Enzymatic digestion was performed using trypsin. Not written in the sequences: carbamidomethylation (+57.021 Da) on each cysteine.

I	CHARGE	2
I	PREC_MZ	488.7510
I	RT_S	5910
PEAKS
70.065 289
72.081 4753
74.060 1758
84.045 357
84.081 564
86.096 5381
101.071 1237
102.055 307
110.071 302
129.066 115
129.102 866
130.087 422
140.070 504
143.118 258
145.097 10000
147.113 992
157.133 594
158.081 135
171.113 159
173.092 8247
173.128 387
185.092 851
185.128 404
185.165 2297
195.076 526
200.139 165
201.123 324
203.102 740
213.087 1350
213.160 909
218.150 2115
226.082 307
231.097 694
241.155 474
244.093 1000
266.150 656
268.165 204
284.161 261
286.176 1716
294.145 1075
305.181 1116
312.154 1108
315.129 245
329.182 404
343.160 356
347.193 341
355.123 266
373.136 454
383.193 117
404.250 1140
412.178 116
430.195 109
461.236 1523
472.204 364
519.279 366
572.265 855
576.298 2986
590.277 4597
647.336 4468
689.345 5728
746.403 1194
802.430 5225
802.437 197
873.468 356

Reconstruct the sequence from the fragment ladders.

For the precursor at m/z 488.7510 in charge state 2+, the neutral mass is 975.487 Da.

Beginning at water plus a proton (19.018), read the y ions from the C-terminus:
y1 147.113: +128.095 = K
y2 218.150: +71.037 = A
y3 305.181: +87.031 = S
y4 404.250: +99.069 = V
y5 519.279: +115.029 = D
y6 576.298: +57.019 = G
y7 647.336: +71.038 = A
y8 746.403: +99.067 = V
Delta mass, final y ion to intact peptide (MH+): 230.09 = a gap, perhaps E + T, or M + V

Together the steps give [230.09 Da]VAGDVSAK, with each open stretch written as its mass.

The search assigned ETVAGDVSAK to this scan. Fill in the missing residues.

230.09: ET, 230.090 by calculation
Calculated mass 975.487 Da; observed 975.487 Da.

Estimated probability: 0.99
Fragment matches: [(147.11, "y1 +K"), (218.15, "y2 +A"), (305.18, "y3 +S"), (404.25, "y4 +V"), (519.28, "y5 +D"), (576.30, "y6 +G"), (647.34, "y7 +A"), (746.40, "y8 +V"), (231.10, "b2 +ET"), (129.10, "y1-H2O"), (130.09, "y1-NH3"), (200.14, "y2-H2O"), (201.12, "y2-NH3"), (213.09, "b2-H2O"), (312.15, "b3-H2O"), (383.19, "b4-H2O"), (102.06, "a1"), (203.10, "a2"), (244.09, "internal-AGD"), (329.18, "internal-TVAG"), (343.16, "internal-VAGD"), (72.08, "V immonium"), (74.06, "T immonium"), (84.05, "E-H2O immonium"), (84.08, "K-NH3 immonium")]